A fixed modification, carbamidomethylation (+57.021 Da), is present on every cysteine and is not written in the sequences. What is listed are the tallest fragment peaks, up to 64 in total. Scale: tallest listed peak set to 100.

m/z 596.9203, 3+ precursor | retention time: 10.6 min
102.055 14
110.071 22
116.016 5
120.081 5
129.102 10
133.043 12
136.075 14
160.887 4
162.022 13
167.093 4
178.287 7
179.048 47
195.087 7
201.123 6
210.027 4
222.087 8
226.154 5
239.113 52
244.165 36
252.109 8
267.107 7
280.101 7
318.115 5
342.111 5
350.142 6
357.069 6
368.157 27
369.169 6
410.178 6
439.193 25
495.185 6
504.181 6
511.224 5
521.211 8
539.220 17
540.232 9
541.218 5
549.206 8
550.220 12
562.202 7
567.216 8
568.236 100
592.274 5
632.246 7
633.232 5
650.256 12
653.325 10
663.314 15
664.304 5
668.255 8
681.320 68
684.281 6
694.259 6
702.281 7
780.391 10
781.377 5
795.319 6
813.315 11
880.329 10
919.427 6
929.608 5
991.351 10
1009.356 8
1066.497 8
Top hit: THEAEIVEGENHTYC
Estimated confidence: secure, 99%
Formula: C74H109N21O29S; Calculated mass: 1787.7421 Da; Mass error: -1.7 ppm; Share of listed intensity explained: 60%; Cleavages seen: 10 of 14; Organism: Homo sapiens; Observed mass: 1787.739 Da; Order taken from the database: T1-H2, G9-E10, N11-T13
Identified fragments: E immonium 102.06, H immonium 110.07, C(cam) immonium 133.04, Y immonium 136.08, y1 179.05, b2 239.11, NH internal 252.11, HE internal 267.11, y2 342.11, b3-H2O 350.14, b3 368.16, b4 439.19, b5-H2O 550.22, y4-H2O 562.20, b5 568.24, a6 653.33, b6-H2O 663.31, b6 681.32, y5 694.26, b7 780.39, y7 880.33, y8-H2O 991.35

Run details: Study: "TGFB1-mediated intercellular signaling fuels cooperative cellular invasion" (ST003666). The sample was prepared from Homo sapiens. Recorded for this sample: material: conditioned medium; strain: follower subpopulation. The protease here was trypsin. Measured on Thermo Orbitrap Fusion Lumos Tribrid (HCD).